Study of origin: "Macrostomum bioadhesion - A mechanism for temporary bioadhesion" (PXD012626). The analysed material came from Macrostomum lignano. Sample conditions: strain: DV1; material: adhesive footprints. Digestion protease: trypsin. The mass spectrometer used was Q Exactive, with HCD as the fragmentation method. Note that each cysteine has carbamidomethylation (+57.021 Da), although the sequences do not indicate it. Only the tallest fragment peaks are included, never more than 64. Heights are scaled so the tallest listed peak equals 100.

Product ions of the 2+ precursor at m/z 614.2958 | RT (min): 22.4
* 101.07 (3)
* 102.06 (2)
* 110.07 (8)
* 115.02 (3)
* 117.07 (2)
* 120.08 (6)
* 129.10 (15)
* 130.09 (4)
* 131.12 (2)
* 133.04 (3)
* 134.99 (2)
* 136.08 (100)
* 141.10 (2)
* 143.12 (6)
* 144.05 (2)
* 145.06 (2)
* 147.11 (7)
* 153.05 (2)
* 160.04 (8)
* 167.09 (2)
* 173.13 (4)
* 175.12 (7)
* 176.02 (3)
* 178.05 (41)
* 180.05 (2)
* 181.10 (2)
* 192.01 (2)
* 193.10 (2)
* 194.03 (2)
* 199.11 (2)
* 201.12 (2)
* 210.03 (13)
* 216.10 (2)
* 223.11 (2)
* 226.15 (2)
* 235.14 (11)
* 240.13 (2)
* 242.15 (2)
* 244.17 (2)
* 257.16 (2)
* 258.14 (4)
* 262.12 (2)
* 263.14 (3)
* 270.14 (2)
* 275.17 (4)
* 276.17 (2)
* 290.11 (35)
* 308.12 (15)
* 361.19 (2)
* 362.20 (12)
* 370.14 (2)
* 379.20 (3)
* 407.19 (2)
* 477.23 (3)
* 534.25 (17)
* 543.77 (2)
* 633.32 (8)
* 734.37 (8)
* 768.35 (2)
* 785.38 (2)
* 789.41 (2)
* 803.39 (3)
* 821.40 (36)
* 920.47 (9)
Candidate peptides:
1. GSYVSTVGDSQK, probability 0.99
PTMs: none; Elemental formula: C51H82N14O21; Monoisotopic mass: 1226.5779 Da; Explained intensity: 68%; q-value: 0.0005; Neutral mass: 1226.577 Da; Residues the ladder does not order: G1-S2
Ions assigned: Y immonium = 136.08, y8 = 821.40, b3-H2O = 290.11, y5 = 534.25, b3 = 308.12, y1-H2O = 129.10, y3 = 362.20, int YV-CO = 235.14, y9 = 920.47, y7 = 734.37, y6 = 633.32, y1 = 147.11, y2-NH3 = 258.14, int TV-CO = 173.13, y1-NH3 = 130.09, y2 = 275.17, y4 = 477.23, Q immonium = 101.07, a4 = 379.20, int YV = 263.14, y8-H2O = 803.39, int SQ = 216.10, b4 = 407.19, int TV = 201.12, y2-H2O = 257.16, b2 = 145.06, a2 = 117.07